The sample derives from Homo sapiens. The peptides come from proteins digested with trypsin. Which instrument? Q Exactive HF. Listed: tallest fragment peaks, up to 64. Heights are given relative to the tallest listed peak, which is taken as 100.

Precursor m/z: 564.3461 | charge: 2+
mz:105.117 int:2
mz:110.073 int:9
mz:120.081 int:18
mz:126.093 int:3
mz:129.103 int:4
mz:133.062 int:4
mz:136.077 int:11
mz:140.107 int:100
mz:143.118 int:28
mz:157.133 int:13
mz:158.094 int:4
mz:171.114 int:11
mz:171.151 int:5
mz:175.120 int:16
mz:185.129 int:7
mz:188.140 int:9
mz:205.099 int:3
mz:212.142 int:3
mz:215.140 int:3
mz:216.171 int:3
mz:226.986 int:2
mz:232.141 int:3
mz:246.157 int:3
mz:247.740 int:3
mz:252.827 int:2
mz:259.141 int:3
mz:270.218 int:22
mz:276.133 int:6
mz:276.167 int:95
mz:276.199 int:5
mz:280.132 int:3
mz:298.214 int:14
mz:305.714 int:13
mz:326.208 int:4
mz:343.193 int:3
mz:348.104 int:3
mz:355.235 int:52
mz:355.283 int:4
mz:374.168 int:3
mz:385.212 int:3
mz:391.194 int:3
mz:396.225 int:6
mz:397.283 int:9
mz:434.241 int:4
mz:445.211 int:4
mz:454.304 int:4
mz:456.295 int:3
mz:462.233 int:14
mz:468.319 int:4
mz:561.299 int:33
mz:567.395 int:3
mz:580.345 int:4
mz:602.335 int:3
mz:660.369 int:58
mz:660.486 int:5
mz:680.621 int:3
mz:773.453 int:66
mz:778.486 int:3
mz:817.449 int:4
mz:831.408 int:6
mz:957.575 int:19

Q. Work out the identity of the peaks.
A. 175.120 [y1], 276.167 [y2], 391.194 [y3], 462.233 [y4], 561.299 [y5], 660.369 [y6], 773.453 [y7], 957.575 [y8], 171.114 [b2], 355.235 [b3], 468.319 [b4], 158.094 [y1-NH3], 259.141 [y2-NH3], 374.168 [y3-NH3], 143.118 [a2], 270.218 [internal IK(prop)-CO], 298.214 [internal IK(prop)], 385.212 [internal VVAD], 397.283 [internal K(prop)LV]

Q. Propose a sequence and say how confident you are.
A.
1. GIK(prop)LVVADTR (confidence 0.90)

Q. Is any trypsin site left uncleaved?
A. Zero.

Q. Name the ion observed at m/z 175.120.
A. m/z: 175.120 | Ion: y1 | Description: the last residue (R), charge 1+